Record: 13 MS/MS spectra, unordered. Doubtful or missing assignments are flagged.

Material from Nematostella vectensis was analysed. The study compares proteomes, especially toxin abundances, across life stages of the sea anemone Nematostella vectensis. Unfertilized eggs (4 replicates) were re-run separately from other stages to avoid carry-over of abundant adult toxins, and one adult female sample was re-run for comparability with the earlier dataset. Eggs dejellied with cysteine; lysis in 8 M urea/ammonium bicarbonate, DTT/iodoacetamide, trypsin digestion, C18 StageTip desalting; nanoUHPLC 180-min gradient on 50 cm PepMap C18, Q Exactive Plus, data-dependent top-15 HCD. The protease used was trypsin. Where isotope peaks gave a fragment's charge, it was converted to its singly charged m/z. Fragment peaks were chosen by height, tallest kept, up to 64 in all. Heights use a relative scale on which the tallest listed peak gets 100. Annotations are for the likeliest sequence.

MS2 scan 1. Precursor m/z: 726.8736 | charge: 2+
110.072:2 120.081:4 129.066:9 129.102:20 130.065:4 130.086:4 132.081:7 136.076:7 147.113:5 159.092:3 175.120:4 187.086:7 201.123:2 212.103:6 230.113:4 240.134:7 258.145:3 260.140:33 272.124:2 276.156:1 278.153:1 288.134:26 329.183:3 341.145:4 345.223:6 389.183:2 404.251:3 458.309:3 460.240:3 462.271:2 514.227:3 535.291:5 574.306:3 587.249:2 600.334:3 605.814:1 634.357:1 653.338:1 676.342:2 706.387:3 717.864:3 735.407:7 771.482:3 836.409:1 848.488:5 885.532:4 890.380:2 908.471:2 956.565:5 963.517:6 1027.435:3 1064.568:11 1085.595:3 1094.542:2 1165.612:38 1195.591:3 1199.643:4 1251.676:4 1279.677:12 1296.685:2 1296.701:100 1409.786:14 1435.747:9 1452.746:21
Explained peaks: 147.113: y1, 276.156: y2, 735.407: y6, 676.342: y11^2+, 201.123: b2, 129.102: y1-H2O, 130.086: y1-NH3, 258.145: y2-H2O, 717.864: precursor-H2O^2+, 1452.746: precursor, 120.081: imm. F
Best match: TVEMEKFAIQEK
Confidence: 65%
Other possibilities: none
Neutral mass: 1451.733 Da

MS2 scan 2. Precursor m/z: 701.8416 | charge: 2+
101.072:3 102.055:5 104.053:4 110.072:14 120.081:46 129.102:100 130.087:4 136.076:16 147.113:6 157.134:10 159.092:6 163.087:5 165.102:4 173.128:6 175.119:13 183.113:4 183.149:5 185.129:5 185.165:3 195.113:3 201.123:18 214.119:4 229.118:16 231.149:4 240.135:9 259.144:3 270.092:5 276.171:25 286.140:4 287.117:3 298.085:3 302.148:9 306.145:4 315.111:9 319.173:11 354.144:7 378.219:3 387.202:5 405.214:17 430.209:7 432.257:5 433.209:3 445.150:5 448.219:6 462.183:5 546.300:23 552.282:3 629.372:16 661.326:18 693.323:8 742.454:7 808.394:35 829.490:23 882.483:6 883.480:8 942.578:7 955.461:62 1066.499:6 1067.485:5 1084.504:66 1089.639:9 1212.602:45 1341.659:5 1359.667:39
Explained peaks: none
Best match: unknown
Neutral mass: 1401.669 Da

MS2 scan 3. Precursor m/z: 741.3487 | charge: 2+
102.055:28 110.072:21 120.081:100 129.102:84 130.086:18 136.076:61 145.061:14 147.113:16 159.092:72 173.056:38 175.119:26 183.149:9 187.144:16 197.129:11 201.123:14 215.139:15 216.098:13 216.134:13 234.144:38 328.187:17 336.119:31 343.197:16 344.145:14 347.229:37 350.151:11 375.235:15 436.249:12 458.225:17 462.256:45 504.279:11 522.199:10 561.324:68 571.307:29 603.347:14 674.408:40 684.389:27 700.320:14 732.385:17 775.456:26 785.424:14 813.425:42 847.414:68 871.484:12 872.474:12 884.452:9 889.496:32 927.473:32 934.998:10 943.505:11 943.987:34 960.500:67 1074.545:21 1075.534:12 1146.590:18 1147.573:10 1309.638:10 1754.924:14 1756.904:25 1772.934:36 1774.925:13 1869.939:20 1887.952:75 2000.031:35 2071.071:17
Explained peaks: none
Best match: unidentified
Neutral mass: 1480.683 Da

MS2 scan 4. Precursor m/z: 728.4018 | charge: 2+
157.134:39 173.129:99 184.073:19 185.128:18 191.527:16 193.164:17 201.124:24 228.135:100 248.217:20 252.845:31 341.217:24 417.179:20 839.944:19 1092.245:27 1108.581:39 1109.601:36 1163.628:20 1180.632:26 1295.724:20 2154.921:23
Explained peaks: none
Best match: unassigned
Neutral mass: 1454.789 Da

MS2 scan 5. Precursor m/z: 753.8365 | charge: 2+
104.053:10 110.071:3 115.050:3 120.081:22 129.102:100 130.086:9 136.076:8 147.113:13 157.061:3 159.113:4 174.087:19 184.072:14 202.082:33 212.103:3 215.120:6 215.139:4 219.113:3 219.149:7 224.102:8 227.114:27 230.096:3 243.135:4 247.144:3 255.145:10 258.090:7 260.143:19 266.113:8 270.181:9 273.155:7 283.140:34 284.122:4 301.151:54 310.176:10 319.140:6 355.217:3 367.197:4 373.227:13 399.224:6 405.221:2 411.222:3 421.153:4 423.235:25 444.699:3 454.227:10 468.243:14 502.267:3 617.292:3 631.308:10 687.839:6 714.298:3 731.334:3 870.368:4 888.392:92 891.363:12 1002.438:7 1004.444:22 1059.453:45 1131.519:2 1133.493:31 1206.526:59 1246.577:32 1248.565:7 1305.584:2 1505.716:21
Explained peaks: none
Best match: unknown
Neutral mass: 1505.658 Da

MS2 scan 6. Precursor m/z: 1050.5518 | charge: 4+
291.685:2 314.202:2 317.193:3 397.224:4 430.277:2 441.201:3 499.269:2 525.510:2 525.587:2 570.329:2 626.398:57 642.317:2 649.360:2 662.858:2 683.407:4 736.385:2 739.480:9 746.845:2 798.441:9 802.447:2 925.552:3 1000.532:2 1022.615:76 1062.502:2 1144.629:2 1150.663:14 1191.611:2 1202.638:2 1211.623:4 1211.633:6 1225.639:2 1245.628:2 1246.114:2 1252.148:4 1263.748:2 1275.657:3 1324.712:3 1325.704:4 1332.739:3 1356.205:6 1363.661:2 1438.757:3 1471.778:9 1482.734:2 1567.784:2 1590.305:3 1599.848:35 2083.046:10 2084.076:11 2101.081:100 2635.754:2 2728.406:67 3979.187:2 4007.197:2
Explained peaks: 317.193: y3, 430.277: y4, 626.398: y6, 739.480: y7, 925.552: y8, 1022.615: y9, 2728.406: y24, 570.329: b5, 683.407: b6, 798.441: b7, 1211.623: b12, 1324.712: b13, 662.858: b13^2+, 1471.778: b14, 736.385: b14^2+, 1356.205: y24-NH3^2+, 397.224: internal PWL, 441.201: internal PEVD, 1325.704: b13 isotope
Best match: LKEQALDPTASGLFPEVDWLIGNHSDELTPWLPVIAAR
Confidence: 90%
Other possibilities: none
Modifications: none
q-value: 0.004
Neutral mass: 4198.178 Da

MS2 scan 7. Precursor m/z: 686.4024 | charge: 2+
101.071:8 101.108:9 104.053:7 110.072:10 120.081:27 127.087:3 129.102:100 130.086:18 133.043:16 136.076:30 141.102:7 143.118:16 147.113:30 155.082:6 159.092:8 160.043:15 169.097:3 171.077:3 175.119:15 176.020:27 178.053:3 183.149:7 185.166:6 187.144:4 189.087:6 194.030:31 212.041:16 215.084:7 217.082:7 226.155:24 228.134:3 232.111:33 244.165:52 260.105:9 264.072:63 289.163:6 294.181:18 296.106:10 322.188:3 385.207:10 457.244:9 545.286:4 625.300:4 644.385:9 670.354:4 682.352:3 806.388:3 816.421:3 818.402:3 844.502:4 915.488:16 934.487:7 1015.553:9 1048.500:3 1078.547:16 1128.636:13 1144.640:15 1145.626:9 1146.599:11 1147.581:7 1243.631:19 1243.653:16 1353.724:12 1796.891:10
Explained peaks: 147.113: y1, 244.165: y2, 844.502: y8, 1144.640: y12, 1015.553: b11, 1128.636: b12, 129.102: y1-H2O, 130.086: y1-NH3, 226.155: y2-H2O, 101.108: a1, 104.053: imm. M
Best match: KVSGGVGISVMLPK
Confidence: 75%
Other possibilities: none
Neutral mass: 1370.790 Da

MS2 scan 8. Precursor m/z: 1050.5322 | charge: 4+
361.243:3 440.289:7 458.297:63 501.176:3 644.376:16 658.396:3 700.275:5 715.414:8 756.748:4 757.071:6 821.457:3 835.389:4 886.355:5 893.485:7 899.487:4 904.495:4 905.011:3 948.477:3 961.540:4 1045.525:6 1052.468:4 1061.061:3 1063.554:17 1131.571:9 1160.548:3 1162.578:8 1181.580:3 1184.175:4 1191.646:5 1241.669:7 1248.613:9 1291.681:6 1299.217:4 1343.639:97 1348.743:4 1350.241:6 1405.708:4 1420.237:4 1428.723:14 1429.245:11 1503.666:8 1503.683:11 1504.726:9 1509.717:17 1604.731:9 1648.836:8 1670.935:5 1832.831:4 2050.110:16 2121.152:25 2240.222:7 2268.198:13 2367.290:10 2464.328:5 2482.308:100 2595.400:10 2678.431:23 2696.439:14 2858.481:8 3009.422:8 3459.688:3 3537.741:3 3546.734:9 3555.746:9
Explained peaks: none
Best match: unassigned
Neutral mass: 4198.100 Da

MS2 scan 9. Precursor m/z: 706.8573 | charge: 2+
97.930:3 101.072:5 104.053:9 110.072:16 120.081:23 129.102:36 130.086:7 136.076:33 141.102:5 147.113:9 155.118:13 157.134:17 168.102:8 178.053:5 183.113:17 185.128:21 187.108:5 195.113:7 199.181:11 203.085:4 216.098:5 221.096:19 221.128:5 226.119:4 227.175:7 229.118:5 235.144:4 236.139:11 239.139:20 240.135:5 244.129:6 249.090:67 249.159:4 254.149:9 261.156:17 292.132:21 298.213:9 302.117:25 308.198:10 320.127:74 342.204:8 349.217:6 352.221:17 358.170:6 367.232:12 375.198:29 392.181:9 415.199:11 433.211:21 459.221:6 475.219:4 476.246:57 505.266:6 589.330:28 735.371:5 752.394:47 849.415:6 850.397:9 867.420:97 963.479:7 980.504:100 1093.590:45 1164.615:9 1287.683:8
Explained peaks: none
Best match: unidentified
Neutral mass: 1411.700 Da

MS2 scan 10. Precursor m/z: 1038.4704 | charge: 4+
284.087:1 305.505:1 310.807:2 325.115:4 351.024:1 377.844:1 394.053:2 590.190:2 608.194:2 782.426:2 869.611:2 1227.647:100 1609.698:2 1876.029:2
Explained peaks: 1227.647: y11
Best match: HVFC[+57.0215]LDC[+57.0215]DIYIHESLHTC[+57.0215]PGC[+57.0215]TAHQVTVARQQPNS
Confidence: 60%
Other possibilities: none
Neutral mass: 4149.852 Da

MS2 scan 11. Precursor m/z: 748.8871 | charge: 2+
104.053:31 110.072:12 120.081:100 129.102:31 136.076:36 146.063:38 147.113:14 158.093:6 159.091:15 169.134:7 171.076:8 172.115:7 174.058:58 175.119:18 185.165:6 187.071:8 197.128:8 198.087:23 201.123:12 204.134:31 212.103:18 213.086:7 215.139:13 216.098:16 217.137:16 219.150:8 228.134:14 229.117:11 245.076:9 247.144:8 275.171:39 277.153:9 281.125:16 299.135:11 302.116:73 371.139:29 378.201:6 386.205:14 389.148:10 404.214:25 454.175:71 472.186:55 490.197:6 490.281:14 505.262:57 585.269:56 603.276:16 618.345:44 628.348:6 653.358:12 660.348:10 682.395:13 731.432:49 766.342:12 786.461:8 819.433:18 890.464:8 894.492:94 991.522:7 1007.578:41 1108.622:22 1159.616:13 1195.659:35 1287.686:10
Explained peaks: none
Best match: no reliable match
Neutral mass: 1495.760 Da

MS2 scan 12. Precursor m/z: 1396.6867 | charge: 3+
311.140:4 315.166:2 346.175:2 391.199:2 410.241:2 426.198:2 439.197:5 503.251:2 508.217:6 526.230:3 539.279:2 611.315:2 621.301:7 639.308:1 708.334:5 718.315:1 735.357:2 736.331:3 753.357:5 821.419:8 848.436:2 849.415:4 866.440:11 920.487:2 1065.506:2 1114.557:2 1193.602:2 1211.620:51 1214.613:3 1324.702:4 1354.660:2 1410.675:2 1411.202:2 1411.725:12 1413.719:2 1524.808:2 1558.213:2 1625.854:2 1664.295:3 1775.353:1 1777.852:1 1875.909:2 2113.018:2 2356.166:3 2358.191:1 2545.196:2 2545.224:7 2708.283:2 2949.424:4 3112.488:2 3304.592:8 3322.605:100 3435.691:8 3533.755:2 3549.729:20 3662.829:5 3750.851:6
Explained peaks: 621.301: y6, 708.334: y7, 821.419: y8, 920.487: y9, 1114.557: y11, 1211.620: y12, 1324.702: y13, 1411.725: y14, 1524.808: y15, 1625.854: y16, 2356.166: y23, 1410.675: y27^2+, 2949.424: y28, 3112.488: y29, 3322.605: y31, 3435.691: y32, 3549.729: y33, 1775.353: y33^2+, 3662.829: y34, 311.140: b2, 439.197: b3, 526.230: b4, 639.308: b5, 753.357: b6, 866.440: b7, 1193.602: y12-H2O, 3304.592: y31-H2O, 508.217: b4-H2O, 736.331: b6-NH3, 848.436: b7-H2O, 849.415: b7-NH3, 2545.196: b22-H2O, 611.315: a5, 315.166: internal SIN, 503.251: internal PLYE
Best match: YFQSINIPLYELYGMSEC[+57.0215]SGPLTISIPGHVLSGSC[+57.0215]GIK
Confidence: 99%
Other possibilities: none
Modifications: carbamidomethylation on C18 and carbamidomethylation on C35
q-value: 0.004
Neutral mass: 4187.038 Da

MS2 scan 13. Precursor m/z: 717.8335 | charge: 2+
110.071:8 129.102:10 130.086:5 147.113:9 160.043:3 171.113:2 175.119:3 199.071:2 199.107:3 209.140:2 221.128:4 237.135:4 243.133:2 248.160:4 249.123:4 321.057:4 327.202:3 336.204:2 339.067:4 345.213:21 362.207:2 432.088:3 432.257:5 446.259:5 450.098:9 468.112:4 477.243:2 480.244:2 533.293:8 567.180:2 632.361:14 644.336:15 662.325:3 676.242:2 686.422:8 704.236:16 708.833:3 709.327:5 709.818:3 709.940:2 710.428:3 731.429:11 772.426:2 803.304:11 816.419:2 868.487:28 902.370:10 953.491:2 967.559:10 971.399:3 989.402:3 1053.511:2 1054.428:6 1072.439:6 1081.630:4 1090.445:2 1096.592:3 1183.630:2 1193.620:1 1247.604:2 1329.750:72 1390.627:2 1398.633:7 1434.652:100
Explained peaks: none
Best match: not identified
Neutral mass: 1433.652 Da